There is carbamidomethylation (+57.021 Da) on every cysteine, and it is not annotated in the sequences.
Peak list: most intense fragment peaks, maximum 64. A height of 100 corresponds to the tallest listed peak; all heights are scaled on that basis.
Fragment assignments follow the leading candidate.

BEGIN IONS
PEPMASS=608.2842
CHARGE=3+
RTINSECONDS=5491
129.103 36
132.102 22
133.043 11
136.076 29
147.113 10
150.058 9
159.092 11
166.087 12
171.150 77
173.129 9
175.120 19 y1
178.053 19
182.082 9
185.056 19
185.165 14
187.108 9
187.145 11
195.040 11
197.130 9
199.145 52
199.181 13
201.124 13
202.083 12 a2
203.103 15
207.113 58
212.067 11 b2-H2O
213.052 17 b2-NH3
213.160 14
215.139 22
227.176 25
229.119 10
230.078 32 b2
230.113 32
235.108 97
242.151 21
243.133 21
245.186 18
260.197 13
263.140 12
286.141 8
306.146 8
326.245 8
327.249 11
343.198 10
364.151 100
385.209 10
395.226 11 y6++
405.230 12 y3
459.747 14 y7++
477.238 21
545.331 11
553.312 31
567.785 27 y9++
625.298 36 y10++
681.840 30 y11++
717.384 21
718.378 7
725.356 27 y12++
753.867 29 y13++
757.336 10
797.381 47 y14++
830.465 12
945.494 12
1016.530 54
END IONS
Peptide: DNSGSIDTDELRDVMR
Estimated confidence: 0.99
Modifications: none
Mass error: +7.9 ppm
Backbone bonds with an ion: 10 of 15
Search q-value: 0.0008
Protein's organism: Nematostella vectensis
Observed mass: 1821.831 Da
Order taken from the database: D1-N2, T8-D9, L11-D13, V14-M15

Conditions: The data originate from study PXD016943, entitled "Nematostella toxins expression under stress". organism=Nematostella vectensis. Conditions of this sample: material: whole polyps (3 females pooled); strain: North Carolina population; treatment: control (20 °C, normal conditions). The proteins were cleaved with trypsin. MS instrument: Q Exactive | fragmentation: HCD.